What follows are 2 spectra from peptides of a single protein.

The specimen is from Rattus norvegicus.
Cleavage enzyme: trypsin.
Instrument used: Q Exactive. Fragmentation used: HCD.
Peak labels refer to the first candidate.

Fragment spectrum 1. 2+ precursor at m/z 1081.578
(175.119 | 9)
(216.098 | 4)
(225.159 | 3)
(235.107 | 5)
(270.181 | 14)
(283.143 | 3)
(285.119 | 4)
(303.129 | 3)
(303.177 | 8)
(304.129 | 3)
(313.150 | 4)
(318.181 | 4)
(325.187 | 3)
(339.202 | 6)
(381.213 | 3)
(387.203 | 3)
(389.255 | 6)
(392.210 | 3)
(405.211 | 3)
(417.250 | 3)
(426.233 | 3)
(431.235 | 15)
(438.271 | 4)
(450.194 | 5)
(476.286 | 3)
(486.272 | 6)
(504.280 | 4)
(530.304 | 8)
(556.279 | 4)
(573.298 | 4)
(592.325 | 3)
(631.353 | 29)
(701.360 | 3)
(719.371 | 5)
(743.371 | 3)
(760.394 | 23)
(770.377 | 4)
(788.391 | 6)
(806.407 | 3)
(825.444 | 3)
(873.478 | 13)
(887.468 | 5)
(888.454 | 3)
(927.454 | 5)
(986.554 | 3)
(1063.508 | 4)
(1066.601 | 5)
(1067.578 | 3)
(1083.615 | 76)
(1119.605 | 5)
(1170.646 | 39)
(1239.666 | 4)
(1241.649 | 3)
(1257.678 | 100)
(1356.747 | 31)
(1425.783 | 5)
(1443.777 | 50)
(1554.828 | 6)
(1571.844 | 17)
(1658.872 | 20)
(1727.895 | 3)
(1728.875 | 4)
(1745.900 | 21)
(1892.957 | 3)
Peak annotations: 175.119 -> y1 +R | 303.177 -> y2 +Q | 431.235 -> y3 +Q | 530.304 -> y4 +V | 631.353 -> y5 +T | 760.394 -> y6 +E | 873.478 -> y7 +L | 986.554 -> y8 +L | 1083.615 -> y9 +P | 1170.646 -> y10 +S | 1257.678 -> y11 +S | 1356.747 -> y12 +V | 1443.777 -> y13 +S | 1571.844 -> y14 +Q | 1658.872 -> y15 +S | 1745.900 -> y16 +S | 1892.957 -> y17 +F | 270.181 -> b3 +VGI | 417.250 -> b4 +F | 504.280 -> b5 +S | 719.371 -> b7 +SQ | 806.407 -> b8 +S | 743.371 -> y6-NH3 | 1239.666 -> y11-H2O | 1727.895 -> y16-H2O | 1728.875 -> y16-NH3 | 486.272 -> b5-H2O | 573.298 -> b6-H2O | 701.360 -> b7-H2O | 788.391 -> b8-H2O | 887.468 -> b9-H2O | 389.255 -> a4 | 476.286 -> a5 | 216.098 -> internal SQ | 235.107 -> internal FS | 285.119 -> internal SSQ-H2O | 303.129 -> internal SSQ | 318.181 -> internal GIF | 405.211 -> internal GIFS
Likeliest peptide: VGIFSSQSVSSPLLETVQQR
Estimated confidence: secure, 99%

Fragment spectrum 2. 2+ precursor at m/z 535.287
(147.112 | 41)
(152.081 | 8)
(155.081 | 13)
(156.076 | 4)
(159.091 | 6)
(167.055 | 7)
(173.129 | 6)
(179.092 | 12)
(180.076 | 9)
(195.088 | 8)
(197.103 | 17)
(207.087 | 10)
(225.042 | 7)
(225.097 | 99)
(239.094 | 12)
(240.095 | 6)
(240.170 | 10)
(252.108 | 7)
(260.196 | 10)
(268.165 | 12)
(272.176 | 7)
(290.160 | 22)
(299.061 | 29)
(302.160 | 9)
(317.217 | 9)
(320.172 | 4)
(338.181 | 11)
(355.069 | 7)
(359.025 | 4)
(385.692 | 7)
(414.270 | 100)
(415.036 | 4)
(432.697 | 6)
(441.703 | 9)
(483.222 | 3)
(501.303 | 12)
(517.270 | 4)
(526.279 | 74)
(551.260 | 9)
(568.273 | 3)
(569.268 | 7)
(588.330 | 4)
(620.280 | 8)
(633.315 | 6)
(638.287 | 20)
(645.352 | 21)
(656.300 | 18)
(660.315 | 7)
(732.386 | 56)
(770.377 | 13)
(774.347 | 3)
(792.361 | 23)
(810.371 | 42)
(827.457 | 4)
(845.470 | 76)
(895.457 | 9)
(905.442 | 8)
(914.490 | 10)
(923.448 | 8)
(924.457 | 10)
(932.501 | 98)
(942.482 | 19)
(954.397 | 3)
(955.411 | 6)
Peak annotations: 147.112 -> y1 +K | 260.196 -> y2 +I | 317.217 -> y3 +G | 414.270 -> y4 +P | 501.303 -> y5 +S | 588.330 -> y6 +S | 645.352 -> y7 +G | 732.386 -> y8 +S | 845.470 -> y9 +L | 932.501 -> y10 +S | 225.097 -> b2 +HS | 338.181 -> b3 +L | 569.268 -> b6 +SGS | 656.300 -> b7 +S | 810.371 -> b9 +PG | 923.448 -> b10 +I | 827.457 -> y9-H2O | 914.490 -> y10-H2O | 207.087 -> b2-H2O | 320.172 -> b3-H2O | 551.260 -> b6-H2O | 638.287 -> b7-H2O | 792.361 -> b9-H2O | 905.442 -> b10-H2O | 197.103 -> a2 | 895.457 -> a10 | 526.279 -> parent-H2O(2+) | 155.081 -> internal PG | 268.165 -> internal PGI
Likeliest peptide: HSLSGSSPGIK
Estimated confidence: secure, 99%

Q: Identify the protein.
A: Serine/arginine repetitive matrix 2 (Srrm2, A0A8I6A2Y2).